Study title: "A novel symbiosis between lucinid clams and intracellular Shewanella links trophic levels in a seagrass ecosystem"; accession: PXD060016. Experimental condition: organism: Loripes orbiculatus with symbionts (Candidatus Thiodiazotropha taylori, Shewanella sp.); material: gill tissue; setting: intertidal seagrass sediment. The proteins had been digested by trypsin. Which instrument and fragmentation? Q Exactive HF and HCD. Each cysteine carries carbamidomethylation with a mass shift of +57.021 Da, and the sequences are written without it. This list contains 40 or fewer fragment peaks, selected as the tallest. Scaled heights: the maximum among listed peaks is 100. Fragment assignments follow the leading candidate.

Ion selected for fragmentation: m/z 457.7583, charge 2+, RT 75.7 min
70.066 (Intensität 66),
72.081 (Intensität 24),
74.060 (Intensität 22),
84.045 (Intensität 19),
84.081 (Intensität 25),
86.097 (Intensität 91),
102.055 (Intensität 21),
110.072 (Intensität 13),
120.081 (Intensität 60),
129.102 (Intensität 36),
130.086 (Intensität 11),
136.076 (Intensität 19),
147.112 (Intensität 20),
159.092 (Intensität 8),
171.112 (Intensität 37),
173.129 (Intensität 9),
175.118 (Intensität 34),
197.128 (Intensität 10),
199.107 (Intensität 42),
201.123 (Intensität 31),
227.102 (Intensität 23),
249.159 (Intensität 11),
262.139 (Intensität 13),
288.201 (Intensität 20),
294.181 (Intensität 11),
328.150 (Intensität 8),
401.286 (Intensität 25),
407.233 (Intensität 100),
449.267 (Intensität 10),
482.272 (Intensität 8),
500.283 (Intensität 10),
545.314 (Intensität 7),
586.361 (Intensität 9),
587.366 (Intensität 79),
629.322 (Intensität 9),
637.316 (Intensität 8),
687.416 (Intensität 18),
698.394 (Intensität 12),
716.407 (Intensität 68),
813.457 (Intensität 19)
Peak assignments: y1 (175.118), y2 (288.201), y3 (401.286), y4 (587.366), y5 (716.407), y6 (813.457), y6²⁺ (407.233), b2 (199.107), b3 (328.150), y5-H2O (698.394), a1 (74.060), a2 (171.112), PE internal (227.102), immonium P (70.066), immonium E-H2O (84.045), immonium L/I (86.097), immonium E (102.055), immonium W (159.092)
Putative IDs:
1. TPEWIIR | 99%
Modified residues: none
Bonds covered: 6 of 6
Observed mass: 913.502 Da